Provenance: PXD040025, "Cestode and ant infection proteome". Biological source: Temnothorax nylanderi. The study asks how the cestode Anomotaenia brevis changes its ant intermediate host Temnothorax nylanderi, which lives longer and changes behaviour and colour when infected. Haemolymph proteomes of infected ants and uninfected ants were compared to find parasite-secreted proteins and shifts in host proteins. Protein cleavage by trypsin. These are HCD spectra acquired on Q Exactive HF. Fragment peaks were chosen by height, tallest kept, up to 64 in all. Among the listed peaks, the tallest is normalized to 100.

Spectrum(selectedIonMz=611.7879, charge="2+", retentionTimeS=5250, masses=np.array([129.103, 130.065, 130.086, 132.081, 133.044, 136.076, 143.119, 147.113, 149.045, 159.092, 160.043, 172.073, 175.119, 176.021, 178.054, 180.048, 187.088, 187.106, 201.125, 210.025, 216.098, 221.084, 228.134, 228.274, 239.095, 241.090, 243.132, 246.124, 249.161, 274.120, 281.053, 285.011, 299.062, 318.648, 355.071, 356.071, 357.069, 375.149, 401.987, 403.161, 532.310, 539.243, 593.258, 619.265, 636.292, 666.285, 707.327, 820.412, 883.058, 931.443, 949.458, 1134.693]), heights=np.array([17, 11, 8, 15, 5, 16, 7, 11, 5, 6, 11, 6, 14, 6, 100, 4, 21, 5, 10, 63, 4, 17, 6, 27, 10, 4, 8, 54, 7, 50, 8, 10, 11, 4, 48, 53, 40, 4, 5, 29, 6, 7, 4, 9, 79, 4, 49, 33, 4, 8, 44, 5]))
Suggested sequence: SWELAPFC(+57.02)GR [0.99]
Mods: carbamidomethylation on C8 | Molecular formula: C55H79N15O15S | Theoretical neutral mass: 1221.5601 Da | Precursor error: +1.0 ppm | Cleavages seen: 6 of 9 | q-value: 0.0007 | Protein: Uncharacterized protein LOC112462525 (LOC112462525, A0A6J1QT40) | Protein positions: 59-68 | Stretches of unproven order: S1-W2, F7-G9
Ion assignments:
* 175.119 = y1
* 539.243 = y4
* 636.292 = y5
* 318.648 = y5(2+)
* 707.327 = y6
* 820.412 = y7
* 949.458 = y8
* 274.120 = b2
* 403.161 = b3
* 375.149 = y3-NH3
* 619.265 = y5-NH3
* 931.443 = y8-H2O
* 246.124 = a2
* 133.044 = imm C(cam)
* 159.092 = imm W